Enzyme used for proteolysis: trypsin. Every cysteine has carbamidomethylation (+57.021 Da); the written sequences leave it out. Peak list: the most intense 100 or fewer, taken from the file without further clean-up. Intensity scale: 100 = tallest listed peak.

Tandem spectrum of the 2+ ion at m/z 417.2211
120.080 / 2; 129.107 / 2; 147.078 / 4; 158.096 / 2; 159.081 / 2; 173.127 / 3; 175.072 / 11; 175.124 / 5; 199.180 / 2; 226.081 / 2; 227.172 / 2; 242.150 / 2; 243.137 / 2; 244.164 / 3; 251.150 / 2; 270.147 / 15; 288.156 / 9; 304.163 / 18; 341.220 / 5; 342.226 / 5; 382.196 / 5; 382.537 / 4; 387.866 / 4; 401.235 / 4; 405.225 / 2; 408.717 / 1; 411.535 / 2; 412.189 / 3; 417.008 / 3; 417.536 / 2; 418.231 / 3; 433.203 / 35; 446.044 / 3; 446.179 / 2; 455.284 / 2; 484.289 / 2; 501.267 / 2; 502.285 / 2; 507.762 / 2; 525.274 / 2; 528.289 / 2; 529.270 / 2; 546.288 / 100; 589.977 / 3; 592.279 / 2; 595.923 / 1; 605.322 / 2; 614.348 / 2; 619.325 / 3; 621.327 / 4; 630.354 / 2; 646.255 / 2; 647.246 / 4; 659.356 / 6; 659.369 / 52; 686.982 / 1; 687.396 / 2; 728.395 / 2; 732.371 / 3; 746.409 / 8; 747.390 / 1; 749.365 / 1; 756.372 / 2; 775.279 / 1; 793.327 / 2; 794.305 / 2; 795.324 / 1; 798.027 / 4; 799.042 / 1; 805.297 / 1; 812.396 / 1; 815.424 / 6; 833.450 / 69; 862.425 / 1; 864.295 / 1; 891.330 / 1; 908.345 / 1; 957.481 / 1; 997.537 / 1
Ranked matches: {"SSILEER": "99%"}
Monoisotopic mass: 832.4290 Da | Mass error: -1.7 ppm | Intensity explained: 55% | Bonds covered: 5 of 6 | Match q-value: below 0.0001
What each peak is: a2 at 147.078 | b2 at 175.072 | internal LE at 243.137 | b3-H2O at 270.147 | b3 at 288.156 | y2 at 304.163 | b4 at 401.235 | y3 at 433.203 | y4-NH3 at 529.270 | y4 at 546.288 | y5 at 659.369 | y6-H2O at 728.395 | y6 at 746.409